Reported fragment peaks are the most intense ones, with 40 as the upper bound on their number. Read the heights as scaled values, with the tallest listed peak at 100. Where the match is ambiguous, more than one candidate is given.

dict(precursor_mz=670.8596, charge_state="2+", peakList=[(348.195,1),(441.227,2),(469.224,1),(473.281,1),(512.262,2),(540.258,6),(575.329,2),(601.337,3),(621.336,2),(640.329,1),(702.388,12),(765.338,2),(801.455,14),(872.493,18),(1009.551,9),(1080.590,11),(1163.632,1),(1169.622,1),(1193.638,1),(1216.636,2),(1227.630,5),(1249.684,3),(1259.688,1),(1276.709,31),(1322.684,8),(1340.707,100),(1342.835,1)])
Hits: {"LM(+15.99)AHAVTQLANR": "99%"}
Modified residues: oxidation on M2
Formula: C56H97N19O17S
Protein's organism: Mus musculus
Observed mass: 1339.705 Da
Cleavage: one end was not made by the enzyme
Order not shown by the fragments: L9-R12
Peak identities: 473.281 is y4, 601.337 is y5 +Q, 702.388 is y6 +T, 801.455 is y7 +V, 872.493 is y8 +A, 1009.551 is y9 +H, 1080.590 is y10 +A, 1227.630 is y11 +M(+15.99), 469.224 is b4, 540.258 is b5 +A, 1163.632 is y11-CH4SO, 575.329 is b6-CH4SO, 441.227 is a4, 512.262 is a5, 1340.707 is prec

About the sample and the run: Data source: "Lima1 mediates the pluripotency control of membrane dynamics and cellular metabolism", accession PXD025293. The sample analysed here came from Mus musculus. Recorded for this sample: treatment: proximity-dependent biotinylation of Lima1 interactors; extract: anti-biotin antibody enrichment of biotinylated peptides. Proteins were cut into peptides with trypsin. Instrument for these spectra: timsTOF Pro. Multiply charged fragments may be listed at their singly charged m/z, since the data were charge-deconvoluted.